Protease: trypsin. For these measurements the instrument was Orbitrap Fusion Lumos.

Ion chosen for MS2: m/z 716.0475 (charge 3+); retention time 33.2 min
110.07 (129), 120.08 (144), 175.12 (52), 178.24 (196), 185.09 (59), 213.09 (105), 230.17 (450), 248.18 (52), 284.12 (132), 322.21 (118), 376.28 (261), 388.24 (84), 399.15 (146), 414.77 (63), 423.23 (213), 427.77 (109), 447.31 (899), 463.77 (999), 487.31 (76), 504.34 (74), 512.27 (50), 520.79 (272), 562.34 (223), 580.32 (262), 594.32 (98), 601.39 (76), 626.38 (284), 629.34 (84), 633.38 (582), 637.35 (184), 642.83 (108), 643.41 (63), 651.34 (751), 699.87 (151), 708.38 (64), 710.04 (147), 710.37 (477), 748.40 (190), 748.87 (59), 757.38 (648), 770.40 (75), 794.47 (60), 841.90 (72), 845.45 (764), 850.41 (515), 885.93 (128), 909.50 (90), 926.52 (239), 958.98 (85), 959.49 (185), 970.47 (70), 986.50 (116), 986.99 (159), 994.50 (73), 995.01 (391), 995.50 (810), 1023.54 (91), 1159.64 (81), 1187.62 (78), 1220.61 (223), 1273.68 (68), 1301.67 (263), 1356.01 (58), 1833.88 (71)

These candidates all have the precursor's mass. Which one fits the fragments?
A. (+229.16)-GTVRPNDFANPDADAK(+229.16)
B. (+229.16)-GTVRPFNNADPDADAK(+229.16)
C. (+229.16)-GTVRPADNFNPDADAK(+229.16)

Select C ((+229.16)-GTVRPADNFNPDADAK(+229.16)). Matched b and y ions by option: 20 for A, 17 for B and 23 for C.

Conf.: firm, 99%
Interpreted peaks: 376.28 (y1); 447.31 (y2); 562.34 (y3); 633.38 (y4); 748.40 (y5); 845.45 (y6); 423.23 (y6^2); 959.49 (y7); 1220.61 (y9); 388.24 (b2); 487.31 (b3); 643.41 (b4); 322.21 (b4^2); 926.52 (b7); 463.77 (b7^2); 520.79 (b8^2); 594.32 (b9^2); 1301.67 (b10); 651.34 (b10^2); 699.87 (b11^2); 757.38 (b12^2); 850.41 (b14^2); 885.93 (b15^2); 626.38 (b4-NH3); 794.47 (b6-NH3); 909.50 (b7-NH3); 1023.54 (b8-NH3); 512.27 (b8-NH3^2); 642.83 (b10-NH3^2); 748.87 (b12-NH3^2); 841.90 (b14-NH3^2); 1273.68 (a10); 710.04 (precursor-H2O^3); 710.37 (precursor-NH3^3); 185.09 (int(PD-CO)); 213.09 (int(PD)); 284.12 (int(PAD)); 399.15 (int(PDAD)); 120.08 (immonium F); 230.17 (intact tag)